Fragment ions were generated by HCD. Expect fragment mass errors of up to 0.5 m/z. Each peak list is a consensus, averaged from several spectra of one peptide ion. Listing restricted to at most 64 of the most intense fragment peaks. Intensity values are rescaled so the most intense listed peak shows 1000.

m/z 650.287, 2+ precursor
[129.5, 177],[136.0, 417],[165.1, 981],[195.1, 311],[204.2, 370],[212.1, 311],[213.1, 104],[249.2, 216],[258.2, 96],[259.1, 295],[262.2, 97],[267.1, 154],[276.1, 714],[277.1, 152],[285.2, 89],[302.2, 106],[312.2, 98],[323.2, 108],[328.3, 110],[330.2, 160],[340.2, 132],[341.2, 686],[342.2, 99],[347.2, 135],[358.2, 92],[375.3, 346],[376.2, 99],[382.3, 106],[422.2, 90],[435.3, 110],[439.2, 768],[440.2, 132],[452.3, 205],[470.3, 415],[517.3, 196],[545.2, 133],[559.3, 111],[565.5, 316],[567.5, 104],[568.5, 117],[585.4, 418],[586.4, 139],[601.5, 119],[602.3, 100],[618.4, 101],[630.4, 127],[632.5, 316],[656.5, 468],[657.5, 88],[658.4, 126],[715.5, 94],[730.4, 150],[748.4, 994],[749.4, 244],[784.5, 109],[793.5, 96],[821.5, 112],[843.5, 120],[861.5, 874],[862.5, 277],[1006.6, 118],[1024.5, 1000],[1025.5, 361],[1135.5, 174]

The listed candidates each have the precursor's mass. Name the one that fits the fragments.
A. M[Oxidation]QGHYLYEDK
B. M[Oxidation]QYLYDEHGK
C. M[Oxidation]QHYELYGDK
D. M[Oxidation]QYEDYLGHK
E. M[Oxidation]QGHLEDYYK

Selected: B, M[Oxidation]QYLYDEHGK. Matched b and y ions per candidate: 4 for A, 10 for B, 3 for C, 6 for D and 3 for E.

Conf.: 0.99
Annotation:
y2 204.2
y3 341.2
y4 470.3
y5 585.4
y6 748.4
y7 861.5
y8 1024.5
b2 276.1
b3 439.2
b5 715.5
y3-H2O 323.2
y4-H2O 452.3
y6-H2O 730.4
y7-H2O 843.5
y8-H2O 1006.6
b2-H2O 258.2
b2-NH3 259.1
b3-NH3 422.2
b9-H2O or y9-NH3 1135.5
imm. Y 136.0
b3+i 440.2
y5+i 586.4
y6+i 749.4
y7+i 862.5
y8+i 1025.5